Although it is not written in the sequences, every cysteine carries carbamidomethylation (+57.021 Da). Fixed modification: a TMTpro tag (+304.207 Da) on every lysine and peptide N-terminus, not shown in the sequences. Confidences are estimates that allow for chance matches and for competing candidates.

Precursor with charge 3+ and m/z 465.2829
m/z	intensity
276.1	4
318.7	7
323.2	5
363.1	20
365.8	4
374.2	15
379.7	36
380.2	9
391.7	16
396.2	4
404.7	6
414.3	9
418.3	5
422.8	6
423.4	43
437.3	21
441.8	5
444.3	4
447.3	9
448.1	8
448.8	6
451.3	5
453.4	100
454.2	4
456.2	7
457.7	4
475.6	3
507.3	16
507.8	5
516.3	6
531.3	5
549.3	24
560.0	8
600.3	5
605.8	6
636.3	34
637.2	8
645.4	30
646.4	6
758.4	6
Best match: IINISSVSTR
Probability correct: 0.99
Modifications: only the fixed ones | Elemental formula: C54[13C]7H109N15[15N]2O19 | Monoisotopic mass: 1392.8261 Da | Precursor mass error: +0.5 ppm | Matched intensity: 52% | Bond coverage: 7 of 9 | Observed mass: 1392.827 Da | Order not shown by the fragments: S6-V7, T9-R10
Assigned peaks: 276.1 is y2, 363.1 is y3, 549.3 is y5, 636.3 is y6, 318.7 is y6^2, 418.3 is b1, 531.3 is b2, 645.4 is b3, 758.4 is b4, 379.7 is b4^2, 423.4 is b5^2, 516.3 is b7^2, 560.0 is b8^2, 444.3 is y4-H2O, 414.3 is b5-H2O^2, 507.3 is b7-H2O^2, 637.2 is y6 13C, 646.4 is b3 13C

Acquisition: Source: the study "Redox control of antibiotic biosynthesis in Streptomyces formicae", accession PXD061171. The specimen is from Streptomyces formicae. Recorded for this sample: material: whole-cell biomass; medium: SFM agar; time: 5 days growth. Peptides were produced with trypsin as the protease. Note that the data were acquired on Orbitrap Eclipse with CID fragmentation. MS2 resolution: low (0.5 m/z tolerance).